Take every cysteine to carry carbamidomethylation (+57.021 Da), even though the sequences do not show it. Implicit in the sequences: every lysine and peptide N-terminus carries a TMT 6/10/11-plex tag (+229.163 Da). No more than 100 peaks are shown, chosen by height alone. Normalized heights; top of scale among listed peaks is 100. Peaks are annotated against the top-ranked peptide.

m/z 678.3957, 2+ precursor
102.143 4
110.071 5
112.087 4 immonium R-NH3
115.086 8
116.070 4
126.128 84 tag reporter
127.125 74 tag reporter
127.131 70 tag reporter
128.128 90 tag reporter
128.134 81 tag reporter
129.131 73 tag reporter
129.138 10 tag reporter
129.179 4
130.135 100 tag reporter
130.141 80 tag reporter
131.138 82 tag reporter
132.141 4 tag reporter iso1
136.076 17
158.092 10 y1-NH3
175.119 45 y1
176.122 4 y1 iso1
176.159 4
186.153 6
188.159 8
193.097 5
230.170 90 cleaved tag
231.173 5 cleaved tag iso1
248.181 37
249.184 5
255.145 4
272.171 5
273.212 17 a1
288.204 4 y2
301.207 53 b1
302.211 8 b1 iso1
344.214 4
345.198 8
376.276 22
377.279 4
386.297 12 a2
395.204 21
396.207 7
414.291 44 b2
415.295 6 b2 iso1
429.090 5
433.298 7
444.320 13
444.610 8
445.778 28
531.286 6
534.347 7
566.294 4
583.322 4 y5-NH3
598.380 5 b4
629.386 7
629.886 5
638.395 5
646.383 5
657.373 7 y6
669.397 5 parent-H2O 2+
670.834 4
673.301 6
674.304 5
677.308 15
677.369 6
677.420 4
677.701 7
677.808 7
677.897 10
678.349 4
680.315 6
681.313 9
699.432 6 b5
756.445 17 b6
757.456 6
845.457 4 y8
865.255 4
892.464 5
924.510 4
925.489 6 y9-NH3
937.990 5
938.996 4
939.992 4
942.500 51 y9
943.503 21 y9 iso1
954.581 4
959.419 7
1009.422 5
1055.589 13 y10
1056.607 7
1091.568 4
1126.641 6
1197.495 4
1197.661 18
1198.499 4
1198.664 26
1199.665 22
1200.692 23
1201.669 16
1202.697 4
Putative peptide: ALPSTGPQSLR, almost certain, 99%
Modified residues: only the fixed ones; Calculated mass: 1354.7772 Da; Bonds covered: 8 of 10; Protein's organism: Rattus norvegicus; Precursor neutral mass: 1354.777 Da

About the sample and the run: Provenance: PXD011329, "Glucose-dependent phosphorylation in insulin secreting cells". Species of origin: Rattus norvegicus. Digestion of the proteins employed trypsin. Instrument used: LTQ Orbitrap Elite.